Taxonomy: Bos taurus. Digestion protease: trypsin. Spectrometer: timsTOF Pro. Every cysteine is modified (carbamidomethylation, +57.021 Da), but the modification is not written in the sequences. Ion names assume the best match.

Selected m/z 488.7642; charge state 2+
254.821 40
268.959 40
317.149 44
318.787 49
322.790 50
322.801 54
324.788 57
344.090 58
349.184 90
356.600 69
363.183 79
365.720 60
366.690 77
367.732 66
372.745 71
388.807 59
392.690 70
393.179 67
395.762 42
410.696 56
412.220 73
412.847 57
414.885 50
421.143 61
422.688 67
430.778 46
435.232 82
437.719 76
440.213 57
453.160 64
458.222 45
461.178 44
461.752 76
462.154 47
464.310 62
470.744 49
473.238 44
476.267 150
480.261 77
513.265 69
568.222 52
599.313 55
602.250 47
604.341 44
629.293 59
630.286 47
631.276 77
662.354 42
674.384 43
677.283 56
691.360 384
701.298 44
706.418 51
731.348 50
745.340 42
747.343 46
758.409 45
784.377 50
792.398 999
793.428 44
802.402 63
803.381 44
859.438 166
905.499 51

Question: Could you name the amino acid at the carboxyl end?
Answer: Lysine (K).

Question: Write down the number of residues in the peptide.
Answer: It contains 9 residues.

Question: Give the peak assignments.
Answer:
363.183 → y3+ +TDK
476.267 → y4+ +L
604.341 → y5+ +Q
691.360 → y6+ +S
792.398 → y7+ +T
905.499 → y8+ +L
480.261 → p-NH3++
458.222 → int QLTD

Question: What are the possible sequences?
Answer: ALTSQLTDK, 99%

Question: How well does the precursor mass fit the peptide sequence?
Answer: The deviation from the calculated m/z of 488.7691 is -10.1 ppm.

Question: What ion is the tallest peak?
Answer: The ion observed at m/z 792.398 is y7+. It represents the last 7 residues (TSQLTDK), charge 1+.